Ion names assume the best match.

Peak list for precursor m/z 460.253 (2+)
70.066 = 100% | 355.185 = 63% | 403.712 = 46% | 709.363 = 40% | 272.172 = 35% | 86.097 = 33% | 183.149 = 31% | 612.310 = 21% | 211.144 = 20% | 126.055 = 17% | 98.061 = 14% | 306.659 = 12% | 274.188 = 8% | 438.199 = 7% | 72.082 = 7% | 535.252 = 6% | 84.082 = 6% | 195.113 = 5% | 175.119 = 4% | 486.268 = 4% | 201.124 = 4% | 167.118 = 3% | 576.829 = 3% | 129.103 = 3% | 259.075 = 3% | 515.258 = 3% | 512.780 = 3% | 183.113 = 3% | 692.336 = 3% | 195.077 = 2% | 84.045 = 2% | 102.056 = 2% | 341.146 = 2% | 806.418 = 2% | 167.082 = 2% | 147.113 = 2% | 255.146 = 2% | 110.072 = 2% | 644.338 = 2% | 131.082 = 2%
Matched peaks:
- 175.12: y1 +R
- 272.17: y2 +P
- 515.26: y4 +NE
- 612.31: y5 +P
- 306.66: y5(2+)
- 709.36: y6 +P
- 355.19: y6(2+)
- 806.42: y7 +P
- 403.71: y7(2+)
- 211.14: b2 +IP
- 255.15: y2-NH3
- 692.34: y6-NH3
- 183.15: a2
- 167.12: PP-CO internal
- 195.11: PP internal
- 341.15: PNE internal
- 438.20: PPNE internal
- 535.25: PPPNE internal
- 70.07: immonium P
- 84.05: immonium E-H2O
- 86.10: immonium L/I
- 102.06: immonium E
Suggested sequence: IPPPNEPR (very high, 99%)
Modified residues: none | Elemental formula: C41H66N12O12 | Calculated monoisotopic mass: 918.4923 Da | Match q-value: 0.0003 | Protein: Alpha-1,4 glucan phosphorylase (PYGL, A0A671WEA0) | Position in protein: 833-840 | Organism: Sparus aurata | Order taken from the database: N5-E6

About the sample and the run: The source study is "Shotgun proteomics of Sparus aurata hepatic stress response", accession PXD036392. Derived from Sparus aurata. The protein sample was treated with trypsin for digestion. The instrument used was Q Exactive.